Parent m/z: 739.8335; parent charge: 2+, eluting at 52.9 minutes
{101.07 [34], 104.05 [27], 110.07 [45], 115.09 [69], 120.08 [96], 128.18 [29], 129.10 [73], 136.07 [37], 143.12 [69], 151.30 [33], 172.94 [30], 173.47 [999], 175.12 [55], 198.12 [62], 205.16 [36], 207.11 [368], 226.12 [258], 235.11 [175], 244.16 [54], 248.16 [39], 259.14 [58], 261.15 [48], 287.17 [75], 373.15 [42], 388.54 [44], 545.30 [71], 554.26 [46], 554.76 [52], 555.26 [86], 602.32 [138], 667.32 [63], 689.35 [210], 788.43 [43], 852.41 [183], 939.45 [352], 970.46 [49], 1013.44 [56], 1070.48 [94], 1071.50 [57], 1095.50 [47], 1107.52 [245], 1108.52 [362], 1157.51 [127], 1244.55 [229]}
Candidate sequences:
1) SFSSMSYSGPSVSR 99%
Formula: C62H95N17O23S; Calculated mass: 1477.6507 Da; Error: +1.2 ppm; Matched intensity: 40%; Cleavages seen: 9 of 13; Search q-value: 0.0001
Fragment ions:
ion	m/z
a2	207.11
y9	939.45
y12	1244.55
y7	689.35
y8	852.41
b2	235.11
y6	602.32
y11	1157.51
imm(F)	120.08
y10	1070.48
y5	545.30
y1	175.12
imm(Y)	136.07
imm(M)	104.05

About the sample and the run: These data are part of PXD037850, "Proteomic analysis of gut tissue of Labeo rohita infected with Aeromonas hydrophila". The sample material stems from Labeo rohita. Conditions of this sample: material: intestine tissue; treatment: vehicle (PBS injection); time: 48 hours post infection. Proteins were digested with trypsin. Acquisition details: instrument Orbitrap Fusion, fragmentation HCD.